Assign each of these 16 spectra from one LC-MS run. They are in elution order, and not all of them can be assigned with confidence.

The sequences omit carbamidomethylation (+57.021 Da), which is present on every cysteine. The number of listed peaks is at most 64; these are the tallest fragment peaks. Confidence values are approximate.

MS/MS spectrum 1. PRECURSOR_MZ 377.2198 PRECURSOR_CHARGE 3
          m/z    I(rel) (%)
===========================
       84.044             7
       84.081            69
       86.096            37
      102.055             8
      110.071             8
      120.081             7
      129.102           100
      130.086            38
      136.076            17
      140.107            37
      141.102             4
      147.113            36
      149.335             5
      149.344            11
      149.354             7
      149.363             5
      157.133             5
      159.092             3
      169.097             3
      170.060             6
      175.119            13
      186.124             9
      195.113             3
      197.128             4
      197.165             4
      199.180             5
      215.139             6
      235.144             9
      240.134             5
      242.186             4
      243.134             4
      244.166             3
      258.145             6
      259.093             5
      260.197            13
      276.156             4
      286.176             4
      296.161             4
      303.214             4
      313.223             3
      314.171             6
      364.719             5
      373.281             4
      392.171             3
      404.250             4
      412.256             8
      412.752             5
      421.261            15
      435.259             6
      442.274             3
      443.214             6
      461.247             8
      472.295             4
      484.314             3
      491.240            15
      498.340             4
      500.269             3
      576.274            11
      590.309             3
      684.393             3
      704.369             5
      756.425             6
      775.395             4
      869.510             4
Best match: IKEEAVK[Propionyl]EK (fairly high, 85%)
PTMs: propionylation on K7
Intensity explained: 47%
Backbone bonds with an ion: 4 of 8
Precursor neutral mass: 1128.638 Da
Fragment assignments: 84.044 -> Imm-E-H2O; 84.081 -> Imm-K-NH3; 86.096 -> Imm-L/I; 102.055 -> Imm-E; 129.102 -> y1-H2O; 130.086 -> y1-NH3; 147.113 -> y1; 242.186 -> b2; 258.145 -> y2-H2O; 276.156 -> y2; 442.274 -> y3-H2O; 500.269 -> b4

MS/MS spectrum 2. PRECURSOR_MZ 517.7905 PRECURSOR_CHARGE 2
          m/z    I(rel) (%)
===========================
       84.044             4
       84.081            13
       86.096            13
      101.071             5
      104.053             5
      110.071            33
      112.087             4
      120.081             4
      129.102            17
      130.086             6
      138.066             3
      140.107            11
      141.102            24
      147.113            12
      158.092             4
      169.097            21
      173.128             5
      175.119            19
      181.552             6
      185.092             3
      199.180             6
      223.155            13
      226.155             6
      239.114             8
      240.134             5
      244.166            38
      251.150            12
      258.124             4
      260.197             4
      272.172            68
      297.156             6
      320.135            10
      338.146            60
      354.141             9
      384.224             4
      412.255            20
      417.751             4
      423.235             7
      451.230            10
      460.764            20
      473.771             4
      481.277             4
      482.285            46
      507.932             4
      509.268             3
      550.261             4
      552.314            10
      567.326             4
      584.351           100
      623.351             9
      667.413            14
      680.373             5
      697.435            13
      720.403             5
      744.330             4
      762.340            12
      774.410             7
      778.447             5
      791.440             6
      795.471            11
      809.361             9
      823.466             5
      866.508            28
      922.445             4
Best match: AEHIPAGK[Propionyl]R (fairly high, 90%)
PTMs: propionylation on K8
Intensity explained: 34%
Backbone bonds with an ion: 4 of 8
Precursor neutral mass: 1033.566 Da
Fragment assignments: 84.044 -> Imm-E-H2O; 86.096 -> Imm-L/I; 110.071 -> Imm-H; 112.087 -> Imm-R-NH3; 158.092 -> y1-NH3; 175.119 -> y1; 320.135 -> b3-H2O; 338.146 -> b3; 417.751 -> y7^2; 423.235 -> a4; 451.230 -> b4; 567.326 -> y5-NH3; 584.351 -> y5; 697.435 -> y6

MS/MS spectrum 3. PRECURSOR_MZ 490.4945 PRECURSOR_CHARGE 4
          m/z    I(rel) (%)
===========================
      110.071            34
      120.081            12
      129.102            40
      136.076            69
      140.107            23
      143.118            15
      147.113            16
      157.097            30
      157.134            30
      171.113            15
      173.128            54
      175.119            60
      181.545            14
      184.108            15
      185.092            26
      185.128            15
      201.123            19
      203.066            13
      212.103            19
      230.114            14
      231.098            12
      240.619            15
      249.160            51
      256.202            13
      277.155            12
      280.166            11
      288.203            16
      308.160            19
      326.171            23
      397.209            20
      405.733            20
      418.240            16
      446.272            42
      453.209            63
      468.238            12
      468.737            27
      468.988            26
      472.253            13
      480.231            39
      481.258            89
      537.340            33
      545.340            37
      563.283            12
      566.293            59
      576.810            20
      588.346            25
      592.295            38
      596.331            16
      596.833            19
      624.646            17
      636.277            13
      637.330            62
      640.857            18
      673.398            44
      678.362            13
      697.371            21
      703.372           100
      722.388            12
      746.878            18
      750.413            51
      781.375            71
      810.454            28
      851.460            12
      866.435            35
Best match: SPSDEYKDNLHQVSK[Propionyl]R (fairly high, 90%)
PTMs: propionylation on K15
Intensity explained: 30%
Backbone bonds with an ion: 11 of 15
Precursor neutral mass: 1957.949 Da
Fragment assignments: 110.071 -> Imm-H; 136.076 -> Imm-Y; 157.097 -> a2; 175.119 -> y1; 185.092 -> b2; 405.733 -> y6^2; 446.272 -> y3; 468.737 -> y15^4; 468.988 -> y15^4 isotope; 545.340 -> y4; 563.283 -> y13^3; 576.810 -> y9^2; 592.295 -> y14^3; 624.646 -> y15^3; 640.857 -> y10^2; 673.398 -> y5; 722.388 -> y11^2; 810.454 -> y6

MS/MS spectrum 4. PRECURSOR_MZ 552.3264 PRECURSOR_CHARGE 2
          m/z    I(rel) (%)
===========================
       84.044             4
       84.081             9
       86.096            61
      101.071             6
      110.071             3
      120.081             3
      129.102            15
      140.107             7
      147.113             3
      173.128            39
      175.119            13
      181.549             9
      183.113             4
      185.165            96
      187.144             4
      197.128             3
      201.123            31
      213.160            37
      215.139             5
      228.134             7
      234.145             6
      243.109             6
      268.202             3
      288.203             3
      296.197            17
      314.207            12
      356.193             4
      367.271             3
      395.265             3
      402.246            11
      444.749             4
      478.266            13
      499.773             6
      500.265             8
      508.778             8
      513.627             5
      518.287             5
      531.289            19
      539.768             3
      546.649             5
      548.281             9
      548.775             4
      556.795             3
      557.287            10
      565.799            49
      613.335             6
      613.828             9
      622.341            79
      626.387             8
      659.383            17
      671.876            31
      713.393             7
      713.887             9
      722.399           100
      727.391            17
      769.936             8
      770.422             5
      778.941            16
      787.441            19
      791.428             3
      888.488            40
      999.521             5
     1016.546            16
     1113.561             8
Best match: K[Propionyl]KVVDPFSK (very low, 25%); or KK[Propionyl]VVDPFSK (very low, 15%)
The site of the modification is ambiguous.
Precursor neutral mass: 1102.638 Da
Fragment assignments for the first candidate: 84.081 -> Imm-K-NH3; 120.081 -> Imm-F; 129.102 -> y1-H2O; 147.113 -> y1; 234.145 -> y2; 296.197 -> b2-NH3; 395.265 -> b3-NH3; 478.266 -> y4; 626.387 -> b5; 791.428 -> y7

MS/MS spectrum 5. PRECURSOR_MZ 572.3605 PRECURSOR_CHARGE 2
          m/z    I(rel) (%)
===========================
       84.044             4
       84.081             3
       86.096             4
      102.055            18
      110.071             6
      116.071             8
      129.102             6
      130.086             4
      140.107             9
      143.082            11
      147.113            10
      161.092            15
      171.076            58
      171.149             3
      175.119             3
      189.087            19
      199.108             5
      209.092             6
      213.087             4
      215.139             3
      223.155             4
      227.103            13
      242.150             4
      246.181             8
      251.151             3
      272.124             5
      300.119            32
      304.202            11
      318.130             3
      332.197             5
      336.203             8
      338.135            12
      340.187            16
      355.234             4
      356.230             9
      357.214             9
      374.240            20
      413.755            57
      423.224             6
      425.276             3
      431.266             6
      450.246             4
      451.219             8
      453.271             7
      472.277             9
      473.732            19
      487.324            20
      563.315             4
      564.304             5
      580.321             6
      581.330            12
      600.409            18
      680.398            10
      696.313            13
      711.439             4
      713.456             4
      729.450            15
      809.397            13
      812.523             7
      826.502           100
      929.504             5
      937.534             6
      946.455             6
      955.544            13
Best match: K[Propionyl]FVIKPIDK (low, 40%)
Precursor neutral mass: 1142.706 Da
Fragment assignments: 84.081 -> Imm-K-NH3; 86.096 -> Imm-L/I; 129.102 -> y1-H2O; 130.086 -> y1-NH3; 147.113 -> y1; 304.202 -> a2; 332.197 -> b2; 357.214 -> y3-H2O; 431.266 -> b3; 472.277 -> y4; 713.456 -> y6; 812.523 -> y7

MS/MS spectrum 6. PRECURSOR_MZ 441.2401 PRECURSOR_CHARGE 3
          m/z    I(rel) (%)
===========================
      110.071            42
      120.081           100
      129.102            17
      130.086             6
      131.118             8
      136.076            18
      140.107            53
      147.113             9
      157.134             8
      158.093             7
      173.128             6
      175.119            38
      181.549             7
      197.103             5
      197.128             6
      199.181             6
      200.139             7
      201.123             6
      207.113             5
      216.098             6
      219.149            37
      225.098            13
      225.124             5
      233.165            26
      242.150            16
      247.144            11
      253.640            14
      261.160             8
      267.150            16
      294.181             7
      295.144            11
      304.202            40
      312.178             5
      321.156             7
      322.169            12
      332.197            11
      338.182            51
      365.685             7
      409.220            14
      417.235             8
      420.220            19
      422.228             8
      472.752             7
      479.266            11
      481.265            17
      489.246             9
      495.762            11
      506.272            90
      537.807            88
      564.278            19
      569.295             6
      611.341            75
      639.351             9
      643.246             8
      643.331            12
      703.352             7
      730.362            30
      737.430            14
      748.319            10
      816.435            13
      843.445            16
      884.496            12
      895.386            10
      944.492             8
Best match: K[Propionyl]FFLSHPAYR (medium, 75%); or [Propionyl]-KFFLSHPAYR (very low, 15%)
The site of the modification is ambiguous.
Precursor neutral mass: 1320.698 Da
Fragment assignments for the first candidate: 110.071 -> Imm-H; 120.081 -> Imm-F; 136.076 -> Imm-Y; 157.134 -> a1; 158.093 -> y1-NH3; 173.128 -> int(LS-CO); 175.119 -> y1; 197.103 -> int(SH-CO); 201.123 -> int(LS); 225.098 -> int(SH); 233.165 -> int(FL-CO); 253.640 -> y4^2; 261.160 -> int(FL); 267.150 -> int(FF-CO); 295.144 -> int(FF); 304.202 -> a2; 321.156 -> y2-NH3; 322.169 -> y5^2; 332.197 -> b2; 338.182 -> y2; 365.685 -> y6^2; 409.220 -> y3; 422.228 -> y7^2; 479.266 -> b3; 489.246 -> y4-NH3; 495.762 -> y8^2; 506.272 -> y4; 569.295 -> y9^2; 643.331 -> y5; 730.362 -> y6; 816.435 -> b6; 843.445 -> y7

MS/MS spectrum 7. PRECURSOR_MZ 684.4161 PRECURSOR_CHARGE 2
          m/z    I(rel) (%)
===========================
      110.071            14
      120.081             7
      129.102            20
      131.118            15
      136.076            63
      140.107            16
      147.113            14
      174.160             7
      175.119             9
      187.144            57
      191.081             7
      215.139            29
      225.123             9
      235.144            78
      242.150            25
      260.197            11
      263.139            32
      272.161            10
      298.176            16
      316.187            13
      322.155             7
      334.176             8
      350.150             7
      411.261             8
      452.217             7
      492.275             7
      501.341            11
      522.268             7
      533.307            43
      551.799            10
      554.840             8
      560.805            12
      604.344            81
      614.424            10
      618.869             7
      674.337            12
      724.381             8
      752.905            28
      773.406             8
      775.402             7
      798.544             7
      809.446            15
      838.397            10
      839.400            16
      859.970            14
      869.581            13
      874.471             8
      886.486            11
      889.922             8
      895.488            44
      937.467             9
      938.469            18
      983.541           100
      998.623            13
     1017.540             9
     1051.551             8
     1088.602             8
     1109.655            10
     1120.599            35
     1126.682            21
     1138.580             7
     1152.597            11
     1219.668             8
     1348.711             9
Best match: LQQEAK[Propionyl]LLQLK (low, 40%)
Precursor neutral mass: 1366.818 Da
Fragment assignments: 129.102 -> y1-H2O; 147.113 -> y1; 225.123 -> b2-NH3; 242.150 -> b2; 260.197 -> y2; 501.341 -> y4; 554.840 -> y9-H2O^2; 614.424 -> y5; 618.869 -> y10-H2O^2; 798.544 -> y6; 869.581 -> y7; 998.623 -> y8; 1109.655 -> y9-NH3; 1126.682 -> y9

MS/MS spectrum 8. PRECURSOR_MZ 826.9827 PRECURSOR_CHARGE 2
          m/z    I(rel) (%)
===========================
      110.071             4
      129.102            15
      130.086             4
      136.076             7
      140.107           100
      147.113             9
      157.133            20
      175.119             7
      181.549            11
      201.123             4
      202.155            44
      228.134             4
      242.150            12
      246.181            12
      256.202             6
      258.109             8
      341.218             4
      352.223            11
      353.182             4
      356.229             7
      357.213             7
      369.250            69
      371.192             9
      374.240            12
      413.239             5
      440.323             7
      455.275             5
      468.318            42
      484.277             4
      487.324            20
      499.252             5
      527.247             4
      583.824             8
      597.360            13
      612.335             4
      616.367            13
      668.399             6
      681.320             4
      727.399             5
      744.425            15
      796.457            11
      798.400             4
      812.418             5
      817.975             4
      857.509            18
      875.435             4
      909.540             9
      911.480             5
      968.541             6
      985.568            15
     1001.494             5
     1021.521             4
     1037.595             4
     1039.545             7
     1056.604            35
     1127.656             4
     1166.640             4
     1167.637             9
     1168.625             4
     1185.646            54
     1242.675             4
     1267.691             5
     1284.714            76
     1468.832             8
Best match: K[Propionyl]K[Propionyl]VEAQLQELQVK (fairly high, 90%)
PTMs: propionylation on K1 and propionylation on K2
Intensity explained: 72%
Backbone bonds with an ion: 12 of 12
Precursor neutral mass: 1651.951 Da
Fragment assignments: 129.102 -> y1-H2O; 130.086 -> y1-NH3; 147.113 -> y1; 157.133 -> a1; 228.134 -> int(QV); 242.150 -> int(QL); 246.181 -> y2; 258.109 -> int(QE); 341.218 -> int(LQV); 352.223 -> b2-NH3; 353.182 -> int(LQE-H2O); 356.229 -> y3-H2O; 357.213 -> y3-NH3; 369.250 -> b2; 371.192 -> int(LQE); 374.240 -> y3; 413.239 -> int(K[Propionyl]VE); 440.323 -> a3; 455.275 -> b7^2; 468.318 -> b3; 484.277 -> y8-H2O^2; 487.324 -> y4; 499.252 -> int(QLQE); 583.824 -> b9^2; 597.360 -> b4; 616.367 -> y5; 668.399 -> b5; 727.399 -> y6-NH3; 744.425 -> y6; 796.457 -> b6; 817.975 -> precursor-H2O^2; 857.509 -> y7; 909.540 -> b7; 968.541 -> y8-NH3; 985.568 -> y8; 1037.595 -> b8; 1056.604 -> y9; 1166.640 -> b9; 1167.637 -> y10-H2O; 1168.625 -> y10-NH3; 1185.646 -> y10; 1267.691 -> y11-NH3; 1284.714 -> y11; 1468.832 -> y12

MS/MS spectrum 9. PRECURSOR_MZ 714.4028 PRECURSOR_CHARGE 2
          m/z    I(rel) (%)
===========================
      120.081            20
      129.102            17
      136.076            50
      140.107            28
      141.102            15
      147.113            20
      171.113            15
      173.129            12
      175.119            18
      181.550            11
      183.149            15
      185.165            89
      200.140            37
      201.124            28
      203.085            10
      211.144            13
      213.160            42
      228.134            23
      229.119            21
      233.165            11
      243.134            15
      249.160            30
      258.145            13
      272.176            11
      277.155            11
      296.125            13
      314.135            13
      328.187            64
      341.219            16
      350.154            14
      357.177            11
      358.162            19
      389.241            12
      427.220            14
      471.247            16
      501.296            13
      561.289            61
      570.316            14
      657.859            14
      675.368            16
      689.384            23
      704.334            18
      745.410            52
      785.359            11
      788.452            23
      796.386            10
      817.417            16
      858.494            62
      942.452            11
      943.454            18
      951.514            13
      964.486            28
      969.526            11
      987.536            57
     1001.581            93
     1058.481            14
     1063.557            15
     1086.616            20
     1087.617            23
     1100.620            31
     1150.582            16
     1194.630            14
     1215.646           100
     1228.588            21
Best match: VLDLELK[Propionyl]GDIEK (fairly high, 90%)
PTMs: propionylation on K7
Intensity explained: 44%
Backbone bonds with an ion: 8 of 11
Precursor neutral mass: 1426.791 Da
Fragment assignments: 129.102 -> y1-H2O; 147.113 -> y1; 185.165 -> a2; 213.160 -> b2; 258.145 -> y2-H2O; 328.187 -> b3; 357.177 -> int(K[Propionyl]GD); 358.162 -> int(DLE); 389.241 -> y3; 471.247 -> int(LDLE); 561.289 -> y5; 570.316 -> b5; 745.410 -> y6; 858.494 -> y7; 969.526 -> y8-H2O; 987.536 -> y8; 1100.620 -> y9; 1215.646 -> y10

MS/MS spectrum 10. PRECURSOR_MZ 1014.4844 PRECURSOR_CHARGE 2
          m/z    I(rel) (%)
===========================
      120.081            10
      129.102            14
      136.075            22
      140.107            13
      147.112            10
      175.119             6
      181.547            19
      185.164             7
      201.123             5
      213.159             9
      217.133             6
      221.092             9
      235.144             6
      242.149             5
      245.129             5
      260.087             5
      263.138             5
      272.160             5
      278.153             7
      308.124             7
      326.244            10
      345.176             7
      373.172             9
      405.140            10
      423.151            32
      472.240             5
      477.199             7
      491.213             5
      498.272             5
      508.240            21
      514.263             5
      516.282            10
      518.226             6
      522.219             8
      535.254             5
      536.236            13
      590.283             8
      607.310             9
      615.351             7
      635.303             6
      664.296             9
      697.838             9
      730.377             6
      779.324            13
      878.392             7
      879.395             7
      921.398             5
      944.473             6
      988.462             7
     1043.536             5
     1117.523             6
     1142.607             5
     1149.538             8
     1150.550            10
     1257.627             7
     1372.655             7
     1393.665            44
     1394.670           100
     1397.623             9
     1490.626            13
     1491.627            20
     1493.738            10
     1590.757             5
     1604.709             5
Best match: YGSDIVPFSK[Propionyl]VDEEQMK (fairly high, 90%)
PTMs: propionylation on K10
Intensity explained: 46%
Backbone bonds with an ion: 12 of 16
Precursor neutral mass: 2026.954 Da
Fragment assignments: 120.081 -> Imm-F; 129.102 -> y1-H2O; 136.075 -> Imm-Y; 147.112 -> y1; 221.092 -> b2; 260.087 -> int(GSD); 278.153 -> y2; 308.124 -> b3; 373.172 -> int(GSDI); 405.140 -> b4-H2O; 423.151 -> b4; 508.240 -> a5; 516.282 -> int(PFSK[Propionyl]); 518.226 -> b5-H2O; 535.254 -> y4; 536.236 -> b5; 607.310 -> a6; 615.351 -> int(PFSK[Propionyl]V); 635.303 -> b6; 664.296 -> y5; 730.377 -> int(PFSK[Propionyl]VD); 779.324 -> y6; 878.392 -> y7; 879.395 -> y7 isotope; 1149.538 -> y9; 1150.550 -> y9 isotope; 1393.665 -> y11

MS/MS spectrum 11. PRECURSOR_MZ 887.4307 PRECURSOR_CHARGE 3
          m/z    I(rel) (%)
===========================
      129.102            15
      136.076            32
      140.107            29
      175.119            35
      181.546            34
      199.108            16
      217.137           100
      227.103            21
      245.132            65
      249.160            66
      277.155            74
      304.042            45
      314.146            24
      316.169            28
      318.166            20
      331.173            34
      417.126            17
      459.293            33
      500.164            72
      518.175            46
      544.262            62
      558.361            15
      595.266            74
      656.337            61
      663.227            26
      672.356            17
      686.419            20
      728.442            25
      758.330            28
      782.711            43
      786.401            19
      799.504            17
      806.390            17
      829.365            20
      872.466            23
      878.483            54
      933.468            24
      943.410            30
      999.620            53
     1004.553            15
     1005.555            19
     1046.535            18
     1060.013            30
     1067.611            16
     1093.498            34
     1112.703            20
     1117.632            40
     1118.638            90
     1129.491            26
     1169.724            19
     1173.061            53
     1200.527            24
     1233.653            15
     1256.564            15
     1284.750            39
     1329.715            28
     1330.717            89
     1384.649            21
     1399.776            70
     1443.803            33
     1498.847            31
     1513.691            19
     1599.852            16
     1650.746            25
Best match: MLAPEGALNIHEK[Propionyl]AWNAYPYCR (fairly high, 90%)
PTMs: propionylation on K13
Intensity explained: 27%
Backbone bonds with an ion: 13 of 21
Precursor neutral mass: 2659.270 Da
Fragment assignments: 136.076 -> Imm-Y; 175.119 -> y1; 217.137 -> a2; 245.132 -> b2; 316.169 -> b3; 595.266 -> y4; 758.330 -> y5; 829.365 -> y6; 943.410 -> y7; 1060.013 -> y17^2; 1129.491 -> y8; 1173.061 -> y19^2; 1200.527 -> y9; 1384.649 -> y10; 1513.691 -> y11; 1650.746 -> y12

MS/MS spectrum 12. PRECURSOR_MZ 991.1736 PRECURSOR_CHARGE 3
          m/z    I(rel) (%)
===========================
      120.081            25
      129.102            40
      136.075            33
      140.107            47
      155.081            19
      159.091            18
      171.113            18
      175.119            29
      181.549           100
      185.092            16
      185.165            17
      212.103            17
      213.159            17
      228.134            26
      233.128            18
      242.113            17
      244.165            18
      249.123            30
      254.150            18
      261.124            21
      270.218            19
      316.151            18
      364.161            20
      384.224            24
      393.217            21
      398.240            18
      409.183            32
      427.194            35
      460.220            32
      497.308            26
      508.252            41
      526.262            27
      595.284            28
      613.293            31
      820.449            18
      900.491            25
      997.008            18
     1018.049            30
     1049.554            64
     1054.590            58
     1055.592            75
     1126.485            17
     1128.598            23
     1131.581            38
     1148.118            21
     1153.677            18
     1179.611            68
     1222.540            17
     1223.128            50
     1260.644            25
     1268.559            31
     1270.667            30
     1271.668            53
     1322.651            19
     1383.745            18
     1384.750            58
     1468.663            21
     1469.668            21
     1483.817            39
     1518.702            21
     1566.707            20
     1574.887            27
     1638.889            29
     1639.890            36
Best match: GGPGSAVSPYPTFNPSSDVAALHK[Propionyl]AIM[Oxidation]VK selected as M+1 (low, 40%)
Precursor neutral mass: 2970.499 Da (M+1 peak)
Fragment assignments: 120.081 -> Imm-F; 129.102 -> y1-H2O; 136.075 -> Imm-Y; 212.103 -> b3; 242.113 -> int(PGS); 393.217 -> y3; 409.183 -> b6-H2O; 427.194 -> b6; 460.220 -> int(PTFN); 508.252 -> b7-H2O; 526.262 -> b7; 595.284 -> b8-H2O; 613.293 -> b8; 1049.554 -> y19^2; 1153.677 -> y10; 1179.611 -> y21^2; 1223.128 -> y22^2; 1574.887 -> y15-CH4SO; 1638.889 -> y15; 1639.890 -> y15 isotope

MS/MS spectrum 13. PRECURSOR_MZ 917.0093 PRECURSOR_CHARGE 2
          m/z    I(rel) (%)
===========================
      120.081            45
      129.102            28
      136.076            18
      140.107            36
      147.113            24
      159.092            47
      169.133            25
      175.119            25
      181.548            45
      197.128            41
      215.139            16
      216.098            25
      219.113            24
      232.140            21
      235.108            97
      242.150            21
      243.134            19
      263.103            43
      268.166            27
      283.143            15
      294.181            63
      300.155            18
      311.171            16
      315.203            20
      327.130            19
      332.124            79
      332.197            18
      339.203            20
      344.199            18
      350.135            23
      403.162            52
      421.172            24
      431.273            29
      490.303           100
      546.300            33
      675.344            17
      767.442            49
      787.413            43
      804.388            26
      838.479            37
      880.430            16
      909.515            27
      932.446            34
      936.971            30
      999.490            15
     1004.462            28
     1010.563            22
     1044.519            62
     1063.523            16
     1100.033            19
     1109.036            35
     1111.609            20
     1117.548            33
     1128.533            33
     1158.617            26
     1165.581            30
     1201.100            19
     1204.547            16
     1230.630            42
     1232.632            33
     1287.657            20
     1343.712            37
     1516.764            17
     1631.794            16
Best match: FYWGHK[Propionyl]EILIPVFK (very low, 30%)
Precursor neutral mass: 1832.004 Da
Fragment assignments: 120.081 -> Imm-F; 129.102 -> y1-H2O; 136.076 -> Imm-Y; 147.113 -> y1; 159.092 -> Imm-W; 283.143 -> a2; 294.181 -> y2; 344.199 -> int(PVF); 490.303 -> y4; 1004.462 -> b7; 1117.548 -> b8; 1230.630 -> b9; 1343.712 -> b10

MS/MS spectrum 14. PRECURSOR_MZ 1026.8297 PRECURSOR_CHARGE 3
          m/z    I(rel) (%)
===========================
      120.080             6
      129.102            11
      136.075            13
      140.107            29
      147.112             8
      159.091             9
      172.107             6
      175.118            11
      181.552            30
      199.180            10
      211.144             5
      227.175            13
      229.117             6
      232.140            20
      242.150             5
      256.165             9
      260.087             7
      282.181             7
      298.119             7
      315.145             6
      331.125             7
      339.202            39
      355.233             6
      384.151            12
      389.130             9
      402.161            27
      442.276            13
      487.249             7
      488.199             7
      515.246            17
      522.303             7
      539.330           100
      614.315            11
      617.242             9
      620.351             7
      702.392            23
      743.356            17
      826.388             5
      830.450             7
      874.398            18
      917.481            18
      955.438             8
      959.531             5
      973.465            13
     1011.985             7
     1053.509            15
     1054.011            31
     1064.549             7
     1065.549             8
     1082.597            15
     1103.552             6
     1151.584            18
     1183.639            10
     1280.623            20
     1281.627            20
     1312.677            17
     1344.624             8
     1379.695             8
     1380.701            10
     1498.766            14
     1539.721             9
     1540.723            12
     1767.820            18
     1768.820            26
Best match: SGDAAIVEMVPGK[Propionyl]PMCVESFSQYPPLGR (fairly high, 90%)
PTMs: propionylation on K13
Intensity explained: 74%
Backbone bonds with an ion: 21 of 27
Precursor neutral mass: 3077.467 Da
Fragment assignments: 120.080 -> Imm-F; 136.075 -> Imm-Y; 175.118 -> y1; 211.144 -> int(PL); 229.117 -> int(VE); 232.140 -> y2; 242.150 -> int(GK[Propionyl]); 256.165 -> int(AAI); 260.087 -> b3; 282.181 -> int(K[Propionyl]P); 331.125 -> b4; 339.202 -> int(PGK[Propionyl]); 355.233 -> int(AAIV); 384.151 -> b5-H2O; 389.130 -> int(PMC); 402.161 -> b5; 442.276 -> y4; 487.249 -> a6; 488.199 -> int(PMCV); 515.246 -> b6; 522.303 -> y5-NH3; 539.330 -> y5; 614.315 -> b7; 617.242 -> int(PMCVE); 702.392 -> y6; 743.356 -> b8; 830.450 -> y7; 874.398 -> b9; 917.481 -> y8; 973.465 -> b10; 1053.509 -> y18^2; 1054.011 -> y18^2 isotope; 1064.549 -> y9; 1065.549 -> y9 isotope; 1151.584 -> y10; 1280.623 -> y11; 1281.627 -> y11 isotope; 1379.695 -> y12; 1380.701 -> y12 isotope; 1539.721 -> y13; 1540.723 -> y13 isotope; 1767.820 -> y15; 1768.820 -> y15 isotope

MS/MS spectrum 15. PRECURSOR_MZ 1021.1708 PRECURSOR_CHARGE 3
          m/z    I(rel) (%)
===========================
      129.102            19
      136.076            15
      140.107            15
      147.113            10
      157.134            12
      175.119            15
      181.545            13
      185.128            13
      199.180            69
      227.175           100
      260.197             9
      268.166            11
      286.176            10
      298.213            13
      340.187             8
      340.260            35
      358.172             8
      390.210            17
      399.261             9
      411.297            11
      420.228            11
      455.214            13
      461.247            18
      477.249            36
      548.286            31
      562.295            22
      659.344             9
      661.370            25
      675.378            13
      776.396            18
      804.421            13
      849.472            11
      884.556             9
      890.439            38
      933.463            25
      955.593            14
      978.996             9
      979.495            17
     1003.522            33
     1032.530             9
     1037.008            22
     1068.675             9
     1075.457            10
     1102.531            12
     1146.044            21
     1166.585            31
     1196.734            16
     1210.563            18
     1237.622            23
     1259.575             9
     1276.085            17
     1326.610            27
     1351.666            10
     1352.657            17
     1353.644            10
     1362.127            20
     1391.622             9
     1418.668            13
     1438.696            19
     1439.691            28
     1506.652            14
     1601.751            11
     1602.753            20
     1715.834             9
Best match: LLLATMESMN[Deamidated]GGKLYSNAYLNDLAGCIK (low, 60%); or LLLATMESMNGGKLYSN[Deamidated]AYLNDLAGCIK (very low, 20%)
The site of the modification is ambiguous.
Precursor neutral mass: 3060.491 Da
Fragment assignments for the first candidate: 129.102 -> y1-H2O; 136.076 -> Imm-Y; 147.113 -> y1; 157.134 -> int(LA-CO); 185.128 -> int(LA); 199.180 -> a2; 227.175 -> b2; 260.197 -> y2; 268.166 -> int(LAT-H2O); 286.176 -> int(LAT); 298.213 -> int(LLA); 340.260 -> b3; 358.172 -> int(N[Deamidated]GGK); 399.261 -> int(LLAT); 411.297 -> b4; 420.228 -> y3; 477.249 -> y4; 548.286 -> y5; 661.370 -> y6; 776.396 -> y7; 890.439 -> y8; 978.996 -> y18^2; 979.495 -> y18^2 isotope; 1003.522 -> y9; 1166.585 -> y10; 1237.622 -> y11; 1351.666 -> y12; 1438.696 -> y13; 1439.691 -> y13 isotope; 1601.751 -> y14; 1602.753 -> y14 isotope

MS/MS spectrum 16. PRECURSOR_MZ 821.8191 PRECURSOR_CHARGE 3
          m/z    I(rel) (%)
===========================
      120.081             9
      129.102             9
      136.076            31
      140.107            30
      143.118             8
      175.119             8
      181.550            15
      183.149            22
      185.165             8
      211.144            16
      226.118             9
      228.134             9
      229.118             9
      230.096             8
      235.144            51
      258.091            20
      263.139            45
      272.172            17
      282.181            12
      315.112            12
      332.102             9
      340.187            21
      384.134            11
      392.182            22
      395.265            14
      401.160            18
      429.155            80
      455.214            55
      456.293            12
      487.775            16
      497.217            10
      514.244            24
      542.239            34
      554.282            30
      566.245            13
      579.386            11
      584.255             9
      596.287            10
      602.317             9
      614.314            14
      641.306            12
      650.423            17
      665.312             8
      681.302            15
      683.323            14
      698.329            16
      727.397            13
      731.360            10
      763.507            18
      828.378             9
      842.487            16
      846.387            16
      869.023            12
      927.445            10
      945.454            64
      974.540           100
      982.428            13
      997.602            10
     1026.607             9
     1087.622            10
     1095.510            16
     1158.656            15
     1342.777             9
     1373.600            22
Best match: AVDSQILPK[Propionyl]IK[Propionyl]AIPQLQGYLR (low, 40%)
Precursor neutral mass: 2462.435 Da
Fragment assignments: 136.076 -> Imm-Y; 143.118 -> a2; 175.119 -> y1; 487.775 -> y8^2; 614.314 -> b6; 727.397 -> b7; 869.023 -> y14^2; 974.540 -> y8; 1087.622 -> y9; 1158.656 -> y10; 1342.777 -> y11

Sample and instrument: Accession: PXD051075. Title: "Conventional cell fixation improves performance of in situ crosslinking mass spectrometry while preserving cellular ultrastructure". Organisms in this study: Escherichia coli and Homo sapiens. The study tests whether pre-fixing cells with 4% formaldehyde, optionally followed by Triton X-100 permeabilization, preserves cell structure and improves in situ protein labeling and crosslinking for crosslinking mass spectrometry. These runs are monovalent NHS-ester labeling experiments in A549 lung carcinoma cells, comparing live cells with formaldehyde-fixed and fixed plus permeabilized cells, to measure the percent of the proteome labeled. The peptides come from proteins digested with trypsin. The peptide ions were fragmented by HCD; the mass spectrometer was Orbitrap Eclipse.